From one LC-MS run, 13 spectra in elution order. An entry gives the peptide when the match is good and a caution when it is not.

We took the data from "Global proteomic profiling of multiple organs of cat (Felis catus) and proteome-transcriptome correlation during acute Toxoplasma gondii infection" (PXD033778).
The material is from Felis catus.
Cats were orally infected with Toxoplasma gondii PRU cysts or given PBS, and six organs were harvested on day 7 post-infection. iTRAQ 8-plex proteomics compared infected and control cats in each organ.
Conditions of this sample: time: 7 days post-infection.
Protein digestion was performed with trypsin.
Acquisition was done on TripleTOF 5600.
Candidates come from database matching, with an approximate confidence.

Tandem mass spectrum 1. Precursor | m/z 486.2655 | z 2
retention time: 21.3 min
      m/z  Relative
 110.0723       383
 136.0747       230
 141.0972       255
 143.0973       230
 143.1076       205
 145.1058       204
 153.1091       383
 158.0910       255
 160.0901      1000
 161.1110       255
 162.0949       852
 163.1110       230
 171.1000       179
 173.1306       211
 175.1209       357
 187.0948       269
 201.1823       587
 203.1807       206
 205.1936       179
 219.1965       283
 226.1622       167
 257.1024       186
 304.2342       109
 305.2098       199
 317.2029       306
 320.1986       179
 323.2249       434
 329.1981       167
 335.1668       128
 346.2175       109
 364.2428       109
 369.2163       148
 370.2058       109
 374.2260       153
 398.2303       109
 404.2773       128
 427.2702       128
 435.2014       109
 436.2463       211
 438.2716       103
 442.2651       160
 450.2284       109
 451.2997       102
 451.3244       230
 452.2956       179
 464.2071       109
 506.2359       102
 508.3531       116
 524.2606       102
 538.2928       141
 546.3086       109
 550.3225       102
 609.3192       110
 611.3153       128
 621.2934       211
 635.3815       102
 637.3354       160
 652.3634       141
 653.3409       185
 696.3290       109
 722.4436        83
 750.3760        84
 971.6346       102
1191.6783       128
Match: unknown
Measured neutral mass: 970.516 Da

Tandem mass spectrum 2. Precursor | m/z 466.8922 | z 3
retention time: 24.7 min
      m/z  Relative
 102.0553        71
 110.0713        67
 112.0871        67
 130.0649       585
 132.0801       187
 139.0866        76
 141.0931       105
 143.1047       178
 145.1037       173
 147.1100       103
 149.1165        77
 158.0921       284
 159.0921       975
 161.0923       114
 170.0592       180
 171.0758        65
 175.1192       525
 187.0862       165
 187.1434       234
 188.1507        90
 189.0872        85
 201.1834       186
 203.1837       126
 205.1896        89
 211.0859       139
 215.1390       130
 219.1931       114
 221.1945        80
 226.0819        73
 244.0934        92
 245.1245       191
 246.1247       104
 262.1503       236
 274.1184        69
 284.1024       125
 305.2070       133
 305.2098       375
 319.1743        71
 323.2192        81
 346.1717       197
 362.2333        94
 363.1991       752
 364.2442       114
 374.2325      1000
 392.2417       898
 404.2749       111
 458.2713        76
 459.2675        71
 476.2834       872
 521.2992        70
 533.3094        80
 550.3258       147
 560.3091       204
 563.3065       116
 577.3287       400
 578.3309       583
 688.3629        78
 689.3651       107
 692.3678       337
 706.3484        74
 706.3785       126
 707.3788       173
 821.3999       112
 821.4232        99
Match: unassigned
Measured neutral mass: 1397.655 Da

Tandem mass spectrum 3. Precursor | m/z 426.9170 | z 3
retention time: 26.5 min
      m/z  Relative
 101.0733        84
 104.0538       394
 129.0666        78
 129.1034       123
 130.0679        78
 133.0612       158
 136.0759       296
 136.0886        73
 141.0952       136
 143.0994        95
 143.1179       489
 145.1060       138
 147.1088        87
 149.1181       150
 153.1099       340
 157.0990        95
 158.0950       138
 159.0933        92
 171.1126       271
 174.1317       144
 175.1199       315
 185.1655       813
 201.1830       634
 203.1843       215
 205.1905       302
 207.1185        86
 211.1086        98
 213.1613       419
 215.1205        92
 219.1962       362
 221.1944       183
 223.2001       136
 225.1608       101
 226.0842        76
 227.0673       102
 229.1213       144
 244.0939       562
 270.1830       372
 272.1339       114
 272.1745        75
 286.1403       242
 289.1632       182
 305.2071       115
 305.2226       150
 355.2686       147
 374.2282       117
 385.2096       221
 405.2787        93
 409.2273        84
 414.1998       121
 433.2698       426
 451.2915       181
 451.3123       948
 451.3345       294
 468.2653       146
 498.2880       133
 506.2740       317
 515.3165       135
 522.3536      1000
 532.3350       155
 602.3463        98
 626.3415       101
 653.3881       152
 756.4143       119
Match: [+304.2054]-QVLGAPSFR
Estimated probability: 0.55
Measured neutral mass: 1277.729 Da
Assigned peaks:
  175.1199 y1
  409.2273 y3
  506.2740 y4
  289.1632 y5++
  433.2698 b1
  532.3350 b2
  158.0950 y1-NH3
  515.3165 b2-NH3
  405.2787 a1

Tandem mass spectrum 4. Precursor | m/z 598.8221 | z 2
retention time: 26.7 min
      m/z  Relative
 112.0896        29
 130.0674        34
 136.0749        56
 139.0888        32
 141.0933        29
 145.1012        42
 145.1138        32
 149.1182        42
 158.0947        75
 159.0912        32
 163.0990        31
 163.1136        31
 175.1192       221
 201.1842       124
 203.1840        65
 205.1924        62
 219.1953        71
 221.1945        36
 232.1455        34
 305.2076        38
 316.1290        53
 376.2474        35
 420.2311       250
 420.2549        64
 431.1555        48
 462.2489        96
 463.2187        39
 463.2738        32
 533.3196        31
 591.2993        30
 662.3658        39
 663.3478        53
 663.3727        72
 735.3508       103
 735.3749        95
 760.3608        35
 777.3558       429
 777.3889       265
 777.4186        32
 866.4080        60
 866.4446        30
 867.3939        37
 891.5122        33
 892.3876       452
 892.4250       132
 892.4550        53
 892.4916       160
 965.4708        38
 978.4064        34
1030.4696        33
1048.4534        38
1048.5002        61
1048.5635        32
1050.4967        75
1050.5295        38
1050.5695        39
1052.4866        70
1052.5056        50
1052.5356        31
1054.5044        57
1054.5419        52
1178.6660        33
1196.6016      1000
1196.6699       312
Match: [+304.2054]-AGTGGSMRR
Estimated probability: 0.30
Measured neutral mass: 1195.630 Da
Assigned peaks:
  175.1192 y1
  663.3478 y6
  376.2474 b1
  866.4446 b7
  158.0947 y1-NH3

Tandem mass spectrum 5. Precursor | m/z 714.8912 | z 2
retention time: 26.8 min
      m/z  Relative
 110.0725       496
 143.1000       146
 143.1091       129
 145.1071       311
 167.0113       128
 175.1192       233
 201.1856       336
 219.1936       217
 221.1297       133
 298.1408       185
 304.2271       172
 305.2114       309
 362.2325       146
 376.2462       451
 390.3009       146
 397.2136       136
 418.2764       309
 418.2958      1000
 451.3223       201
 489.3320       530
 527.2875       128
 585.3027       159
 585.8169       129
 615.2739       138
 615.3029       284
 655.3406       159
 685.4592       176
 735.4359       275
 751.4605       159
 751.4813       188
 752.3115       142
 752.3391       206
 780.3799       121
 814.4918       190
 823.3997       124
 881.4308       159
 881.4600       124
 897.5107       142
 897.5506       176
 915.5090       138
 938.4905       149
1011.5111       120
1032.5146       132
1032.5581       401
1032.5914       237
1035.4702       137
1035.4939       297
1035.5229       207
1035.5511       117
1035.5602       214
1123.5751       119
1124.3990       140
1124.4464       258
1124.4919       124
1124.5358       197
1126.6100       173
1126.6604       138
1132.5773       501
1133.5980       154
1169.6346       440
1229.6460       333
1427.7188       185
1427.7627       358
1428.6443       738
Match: [+304.2054]-LPGYPAEHVAA
Estimated probability: 0.45
Measured neutral mass: 1427.768 Da
Assigned peaks:
  397.2136 y4
  418.2958 b1
  735.4359 b4
  1032.5581 b7
  1169.6346 b8
  814.4918 b5-H2O
  390.3009 a1
  298.1408 internal PAE
  615.2739 internal PGYPAE
  110.0725 immonium H
  305.2114 intact tag

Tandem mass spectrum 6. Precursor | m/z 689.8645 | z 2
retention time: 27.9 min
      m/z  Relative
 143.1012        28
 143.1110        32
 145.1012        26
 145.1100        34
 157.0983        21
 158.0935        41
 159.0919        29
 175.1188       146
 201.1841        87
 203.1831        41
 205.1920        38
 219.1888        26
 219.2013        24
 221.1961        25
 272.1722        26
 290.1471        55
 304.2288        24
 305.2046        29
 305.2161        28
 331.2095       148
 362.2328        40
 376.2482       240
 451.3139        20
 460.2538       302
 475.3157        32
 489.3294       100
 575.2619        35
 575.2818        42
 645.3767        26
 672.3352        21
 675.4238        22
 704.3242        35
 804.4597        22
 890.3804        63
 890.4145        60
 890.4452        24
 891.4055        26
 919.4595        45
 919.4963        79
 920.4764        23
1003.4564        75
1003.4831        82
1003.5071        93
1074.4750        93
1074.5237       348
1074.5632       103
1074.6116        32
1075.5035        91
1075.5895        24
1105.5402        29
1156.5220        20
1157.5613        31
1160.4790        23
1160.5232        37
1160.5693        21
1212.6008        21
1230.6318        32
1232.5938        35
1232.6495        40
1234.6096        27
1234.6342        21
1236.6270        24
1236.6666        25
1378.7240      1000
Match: [+304.2054]-LQEDERER
Estimated probability: 0.25
Measured neutral mass: 1377.714 Da
Assigned peaks:
  175.1188 y1
  460.2538 y3
  704.3242 y5
  919.4595 b5
  1075.5895 b6
  158.0935 y1-NH3

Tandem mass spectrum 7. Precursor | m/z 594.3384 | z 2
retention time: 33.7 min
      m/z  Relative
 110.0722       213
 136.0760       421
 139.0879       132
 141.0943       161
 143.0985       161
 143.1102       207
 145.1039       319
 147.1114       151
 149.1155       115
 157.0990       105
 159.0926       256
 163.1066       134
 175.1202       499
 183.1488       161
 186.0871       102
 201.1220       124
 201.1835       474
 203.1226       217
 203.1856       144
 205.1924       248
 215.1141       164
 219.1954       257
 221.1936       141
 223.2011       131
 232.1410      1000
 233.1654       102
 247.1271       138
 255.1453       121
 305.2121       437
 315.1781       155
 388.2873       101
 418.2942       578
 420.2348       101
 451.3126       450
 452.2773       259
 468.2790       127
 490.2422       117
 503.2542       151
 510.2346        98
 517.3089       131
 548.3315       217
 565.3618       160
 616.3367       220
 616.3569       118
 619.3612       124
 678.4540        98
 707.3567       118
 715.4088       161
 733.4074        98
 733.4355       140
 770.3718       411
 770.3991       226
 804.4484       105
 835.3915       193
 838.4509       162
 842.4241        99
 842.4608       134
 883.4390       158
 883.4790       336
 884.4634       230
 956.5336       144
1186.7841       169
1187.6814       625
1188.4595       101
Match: [+304.2054]-IFIYDGR
Estimated probability: 0.35
Measured neutral mass: 1186.662 Da
Assigned peaks:
  175.1202 y1
  232.1410 y2
  510.2346 y4
  770.3718 y6
  418.2942 b1
  565.3618 b2
  678.4540 b3
  956.5336 b5
  215.1141 y2-NH3
  136.0760 immonium Y
  305.2121 intact tag

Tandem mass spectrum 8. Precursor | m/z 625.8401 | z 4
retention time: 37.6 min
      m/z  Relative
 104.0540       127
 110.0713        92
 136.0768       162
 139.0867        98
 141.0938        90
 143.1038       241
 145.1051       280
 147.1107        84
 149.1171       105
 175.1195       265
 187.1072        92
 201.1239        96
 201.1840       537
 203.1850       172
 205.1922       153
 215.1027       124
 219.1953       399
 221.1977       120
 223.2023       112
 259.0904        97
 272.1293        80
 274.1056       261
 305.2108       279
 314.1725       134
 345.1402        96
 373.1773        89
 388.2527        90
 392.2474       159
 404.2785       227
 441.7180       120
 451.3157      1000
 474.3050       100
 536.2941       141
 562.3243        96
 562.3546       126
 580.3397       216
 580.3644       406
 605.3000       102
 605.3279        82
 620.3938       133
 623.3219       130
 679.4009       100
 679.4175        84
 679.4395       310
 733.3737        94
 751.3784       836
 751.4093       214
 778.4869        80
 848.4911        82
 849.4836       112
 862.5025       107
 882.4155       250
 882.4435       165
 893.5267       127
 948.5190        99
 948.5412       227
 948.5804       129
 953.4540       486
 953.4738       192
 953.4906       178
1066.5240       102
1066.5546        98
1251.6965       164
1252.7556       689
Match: unidentified
Measured neutral mass: 2499.331 Da

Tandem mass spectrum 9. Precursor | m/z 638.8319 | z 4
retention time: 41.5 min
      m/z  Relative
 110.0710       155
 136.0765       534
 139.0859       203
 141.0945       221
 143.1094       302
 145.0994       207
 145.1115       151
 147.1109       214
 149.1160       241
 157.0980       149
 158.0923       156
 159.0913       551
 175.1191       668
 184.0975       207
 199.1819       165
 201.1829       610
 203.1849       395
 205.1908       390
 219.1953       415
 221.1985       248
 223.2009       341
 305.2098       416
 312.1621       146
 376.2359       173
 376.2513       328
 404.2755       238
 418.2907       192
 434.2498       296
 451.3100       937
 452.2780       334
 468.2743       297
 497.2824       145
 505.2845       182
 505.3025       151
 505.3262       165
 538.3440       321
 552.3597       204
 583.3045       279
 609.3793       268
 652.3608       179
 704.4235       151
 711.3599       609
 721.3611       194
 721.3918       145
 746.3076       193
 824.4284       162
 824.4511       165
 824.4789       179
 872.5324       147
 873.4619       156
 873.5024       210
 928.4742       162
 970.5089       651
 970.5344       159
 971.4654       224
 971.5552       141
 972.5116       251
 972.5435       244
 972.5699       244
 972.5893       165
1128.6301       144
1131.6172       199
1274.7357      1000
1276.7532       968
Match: not identified
Measured neutral mass: 2551.298 Da

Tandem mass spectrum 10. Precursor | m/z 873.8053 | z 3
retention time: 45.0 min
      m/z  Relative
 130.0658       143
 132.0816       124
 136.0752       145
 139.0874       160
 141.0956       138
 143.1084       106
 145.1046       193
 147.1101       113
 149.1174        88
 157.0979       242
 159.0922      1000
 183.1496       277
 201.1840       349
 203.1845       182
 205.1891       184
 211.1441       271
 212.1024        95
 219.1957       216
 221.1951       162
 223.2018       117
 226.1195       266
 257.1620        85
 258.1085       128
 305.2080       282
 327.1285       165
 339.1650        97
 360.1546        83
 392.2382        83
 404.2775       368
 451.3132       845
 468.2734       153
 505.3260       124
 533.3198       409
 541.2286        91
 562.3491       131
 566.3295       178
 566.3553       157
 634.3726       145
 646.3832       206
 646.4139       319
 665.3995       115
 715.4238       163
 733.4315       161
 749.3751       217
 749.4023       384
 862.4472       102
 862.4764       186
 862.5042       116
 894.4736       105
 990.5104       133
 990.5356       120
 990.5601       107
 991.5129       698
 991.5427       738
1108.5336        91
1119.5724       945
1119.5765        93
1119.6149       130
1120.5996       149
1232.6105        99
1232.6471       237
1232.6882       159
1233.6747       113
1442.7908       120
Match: [+304.2054]-SPFPPTLSLPTGEFQQLSRGR
Estimated probability: 0.55
Measured neutral mass: 2618.394 Da
Assigned peaks:
  991.5427 y8
  1120.5996 y9
  392.2382 b1
  733.4315 b4

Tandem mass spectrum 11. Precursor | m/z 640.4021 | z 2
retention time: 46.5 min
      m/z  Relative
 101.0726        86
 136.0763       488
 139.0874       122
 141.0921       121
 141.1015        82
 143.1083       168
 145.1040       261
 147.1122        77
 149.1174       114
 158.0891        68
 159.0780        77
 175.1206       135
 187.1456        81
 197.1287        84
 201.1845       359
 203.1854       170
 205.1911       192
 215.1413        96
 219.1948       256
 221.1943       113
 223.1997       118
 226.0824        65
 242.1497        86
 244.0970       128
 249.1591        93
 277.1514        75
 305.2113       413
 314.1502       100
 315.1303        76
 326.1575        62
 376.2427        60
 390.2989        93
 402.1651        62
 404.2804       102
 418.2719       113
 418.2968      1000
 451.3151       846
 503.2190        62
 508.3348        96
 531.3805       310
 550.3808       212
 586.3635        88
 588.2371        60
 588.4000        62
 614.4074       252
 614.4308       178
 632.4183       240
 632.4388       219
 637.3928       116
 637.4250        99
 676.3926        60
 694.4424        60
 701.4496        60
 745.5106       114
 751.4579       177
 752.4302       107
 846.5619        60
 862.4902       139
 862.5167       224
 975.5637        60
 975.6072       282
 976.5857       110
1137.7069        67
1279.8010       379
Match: unassigned
Measured neutral mass: 1278.790 Da

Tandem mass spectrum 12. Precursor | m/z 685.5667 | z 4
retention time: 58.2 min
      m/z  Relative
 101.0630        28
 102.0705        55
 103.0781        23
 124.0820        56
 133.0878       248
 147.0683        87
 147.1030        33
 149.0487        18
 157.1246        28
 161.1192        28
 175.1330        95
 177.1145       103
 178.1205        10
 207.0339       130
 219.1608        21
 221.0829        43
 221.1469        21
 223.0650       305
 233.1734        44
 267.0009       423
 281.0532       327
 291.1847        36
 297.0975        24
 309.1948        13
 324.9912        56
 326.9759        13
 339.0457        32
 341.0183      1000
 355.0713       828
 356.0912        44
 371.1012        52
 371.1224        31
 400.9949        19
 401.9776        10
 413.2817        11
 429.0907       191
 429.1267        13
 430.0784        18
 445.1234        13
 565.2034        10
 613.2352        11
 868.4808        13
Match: unidentified
Measured neutral mass: 2738.238 Da

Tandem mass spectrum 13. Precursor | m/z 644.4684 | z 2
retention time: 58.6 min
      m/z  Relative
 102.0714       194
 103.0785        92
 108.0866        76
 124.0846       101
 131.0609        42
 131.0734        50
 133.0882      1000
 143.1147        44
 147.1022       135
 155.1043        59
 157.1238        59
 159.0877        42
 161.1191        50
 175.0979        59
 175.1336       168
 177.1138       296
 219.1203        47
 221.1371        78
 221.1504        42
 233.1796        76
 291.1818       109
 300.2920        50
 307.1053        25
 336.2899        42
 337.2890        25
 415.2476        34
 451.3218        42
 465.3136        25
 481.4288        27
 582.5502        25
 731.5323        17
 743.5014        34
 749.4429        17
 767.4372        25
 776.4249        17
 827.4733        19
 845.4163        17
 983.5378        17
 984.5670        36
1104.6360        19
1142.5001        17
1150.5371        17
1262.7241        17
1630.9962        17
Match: none found
Measured neutral mass: 1286.922 Da